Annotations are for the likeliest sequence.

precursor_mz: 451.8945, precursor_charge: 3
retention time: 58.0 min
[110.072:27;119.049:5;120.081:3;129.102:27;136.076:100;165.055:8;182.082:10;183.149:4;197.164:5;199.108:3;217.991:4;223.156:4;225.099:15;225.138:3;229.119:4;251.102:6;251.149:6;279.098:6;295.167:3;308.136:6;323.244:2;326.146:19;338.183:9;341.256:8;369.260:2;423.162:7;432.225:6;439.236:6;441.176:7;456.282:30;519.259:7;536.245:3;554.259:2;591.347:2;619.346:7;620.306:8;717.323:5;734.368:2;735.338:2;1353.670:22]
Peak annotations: imm H = 110.072; imm Y = 136.076; y1 = 182.082; internal HI-CO = 223.156; internal SH = 225.099; internal LD = 229.119; internal DY-CO = 251.102; internal HI = 251.149; internal DY = 279.098; y2 = 295.167; internal TSH-H2O = 308.136; b3-H2O = 323.244; internal TSH = 326.146; internal SHI = 338.183; b3 = 341.256; y3 = 432.225; internal DTSH = 441.176; b4 = 456.282; y4 = 519.259; a5 = 591.347; b5 = 619.346; y5 = 620.306; y6-H2O = 717.323; b6 = 734.368; y6 = 735.338; p = 1353.670
Putative peptide: KVLDYDTSHIY (99%)
PTMs: none; Theoretical neutral mass: 1352.6612 Da; Backbone bonds with an ion: 8 of 10; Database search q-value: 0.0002; Protein's organism: Homo sapiens; Order not fixed by the main ion series: K1-L3

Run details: Derived from Homo sapiens. Conditions of this sample: extract: MHC class I immunoprecipitated peptides. Digestion: none; peptides measured without protease treatment. The experiment used orbitrap as its mass spectrometer.